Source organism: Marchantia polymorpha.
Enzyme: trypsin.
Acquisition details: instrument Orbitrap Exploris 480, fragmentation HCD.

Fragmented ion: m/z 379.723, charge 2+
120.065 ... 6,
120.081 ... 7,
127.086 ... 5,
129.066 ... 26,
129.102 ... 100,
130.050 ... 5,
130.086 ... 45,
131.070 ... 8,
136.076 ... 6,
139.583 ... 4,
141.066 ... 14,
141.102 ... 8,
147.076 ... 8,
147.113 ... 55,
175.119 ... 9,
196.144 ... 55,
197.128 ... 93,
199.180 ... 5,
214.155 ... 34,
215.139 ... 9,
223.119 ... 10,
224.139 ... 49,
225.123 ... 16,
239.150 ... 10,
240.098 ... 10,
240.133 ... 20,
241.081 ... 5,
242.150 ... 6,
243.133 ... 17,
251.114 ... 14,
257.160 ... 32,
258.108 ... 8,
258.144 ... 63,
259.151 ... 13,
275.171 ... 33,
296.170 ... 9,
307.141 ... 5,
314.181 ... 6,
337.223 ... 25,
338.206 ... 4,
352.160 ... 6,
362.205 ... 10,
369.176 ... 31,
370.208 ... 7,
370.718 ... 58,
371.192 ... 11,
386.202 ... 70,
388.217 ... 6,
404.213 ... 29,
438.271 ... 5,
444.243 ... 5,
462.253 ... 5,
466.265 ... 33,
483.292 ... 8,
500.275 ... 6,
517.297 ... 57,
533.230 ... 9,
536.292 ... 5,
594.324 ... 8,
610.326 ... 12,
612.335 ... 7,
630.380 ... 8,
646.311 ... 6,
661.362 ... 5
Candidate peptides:
- QIGEIAK - about even
- AGLELQK - less likely
Precursor neutral mass: 757.431 Da
Fragment matches (best match):
147.11: y1
517.30: y5
259.15: y5^2
630.38: y6
242.15: b2
612.34: b6
129.10: y1-18
130.09: y1-17
500.28: y5-17
224.14: b2-18
225.12: b2-17
594.32: b6-18
214.16: a2
370.72: precursor-18^2
371.19: GEIA internal